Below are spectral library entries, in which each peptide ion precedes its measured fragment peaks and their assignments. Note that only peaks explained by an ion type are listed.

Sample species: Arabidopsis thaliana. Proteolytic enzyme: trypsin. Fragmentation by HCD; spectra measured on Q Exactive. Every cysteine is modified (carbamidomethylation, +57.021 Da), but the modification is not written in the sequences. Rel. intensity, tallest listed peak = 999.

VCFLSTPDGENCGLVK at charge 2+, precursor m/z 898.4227
120.081(420) "imm F"
129.103(26) "y1-H2O"
130.087(32) "y1-NH3"
133.044(76) "imm C(cam)"
147.113(60) "y1"
201.125(24) "LS internal"
232.113(139) "a2"
233.166(118) "FL-CO internal"
246.182(57) "y2"
260.107(999) "b2"
261.160(90) "FL internal"
275.082(24) "NC internal"
280.112(178) "CF-CO internal"
308.108(244) "CF internal"
330.182(53) "FLS-H2O internal"
331.145(39) "CGL internal"
332.104(32) "NCG internal"
348.193(41) "FLS internal"
399.153(55) "PDGE internal"
407.176(618) "b3"
416.289(82) "y4"
421.192(210) "CFL internal"
445.189(46) "NCGL internal"
492.268(58) "a4"
508.225(28) "CFLS internal"
513.196(57) "PDGEN internal"
520.260(55) "b4"
544.759(63) "y10++"
576.320(109) "y5"
673.227(29) "PDGENC internal"
673.335(24) "y6-NH3"
690.363(136) "y6"
876.429(219) "y8"
991.457(42) "y9"
1070.498(23) "y10-H2O"
1071.491(30) "y10-NH3"
1088.509(463) "y10"
1189.560(69) "y11"
1276.591(84) "y12"
Estimated confidence: 99%